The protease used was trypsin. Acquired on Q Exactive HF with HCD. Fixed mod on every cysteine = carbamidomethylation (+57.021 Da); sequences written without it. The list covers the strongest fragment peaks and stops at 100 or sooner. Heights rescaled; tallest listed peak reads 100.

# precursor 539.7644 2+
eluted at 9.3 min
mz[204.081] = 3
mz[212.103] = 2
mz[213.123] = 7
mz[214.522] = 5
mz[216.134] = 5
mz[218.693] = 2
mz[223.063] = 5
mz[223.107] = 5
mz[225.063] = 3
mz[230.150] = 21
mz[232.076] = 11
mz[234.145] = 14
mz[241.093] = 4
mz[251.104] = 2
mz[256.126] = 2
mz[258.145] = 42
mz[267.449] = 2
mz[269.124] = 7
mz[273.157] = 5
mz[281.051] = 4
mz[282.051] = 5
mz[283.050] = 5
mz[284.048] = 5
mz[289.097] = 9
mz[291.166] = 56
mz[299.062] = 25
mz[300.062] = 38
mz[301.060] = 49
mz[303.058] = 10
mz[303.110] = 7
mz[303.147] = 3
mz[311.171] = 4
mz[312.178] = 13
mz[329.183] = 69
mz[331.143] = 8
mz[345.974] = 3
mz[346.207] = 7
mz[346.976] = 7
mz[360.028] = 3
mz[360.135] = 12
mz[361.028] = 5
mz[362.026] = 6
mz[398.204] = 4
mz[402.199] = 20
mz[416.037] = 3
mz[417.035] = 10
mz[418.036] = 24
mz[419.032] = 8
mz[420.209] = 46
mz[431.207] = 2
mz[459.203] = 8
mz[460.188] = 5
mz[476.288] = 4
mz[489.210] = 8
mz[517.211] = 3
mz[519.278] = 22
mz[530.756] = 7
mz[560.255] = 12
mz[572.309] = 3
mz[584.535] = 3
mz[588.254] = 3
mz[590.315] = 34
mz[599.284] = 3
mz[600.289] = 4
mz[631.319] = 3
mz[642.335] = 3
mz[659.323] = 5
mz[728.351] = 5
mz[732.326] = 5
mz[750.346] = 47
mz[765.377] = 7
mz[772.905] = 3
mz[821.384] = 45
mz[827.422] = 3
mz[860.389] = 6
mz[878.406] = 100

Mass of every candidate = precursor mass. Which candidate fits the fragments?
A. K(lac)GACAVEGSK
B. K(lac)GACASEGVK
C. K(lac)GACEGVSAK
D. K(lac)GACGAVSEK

The answer is K(lac)GACAVEGSK, option A.

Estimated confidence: 0.90
Assignments: 234.145 -> y2 +SK, 291.166 -> y3 +G, 420.209 -> y4 +E, 519.278 -> y5 +V, 590.315 -> y6 +A, 750.346 -> y7 +C, 821.384 -> y8 +A, 878.406 -> y9 +G, 258.145 -> b2 +K(lac)G, 329.183 -> b3 +A, 489.210 -> b4 +C, 560.255 -> b5 +A, 659.323 -> b6 +V, 216.134 -> y2-H2O, 273.157 -> y3-H2O, 402.199 -> y4-H2O, 572.309 -> y6-H2O, 860.389 -> y9-H2O, 311.171 -> b3-H2O, 230.150 -> a2, 530.756 -> precursor-H2O++, 204.081 -> internal AC-CO, 232.076 -> internal AC, 289.097 -> internal GAC, 303.110 -> internal ACA, 331.143 -> internal CAV, 360.135 -> internal GACA, 460.188 -> internal CAVE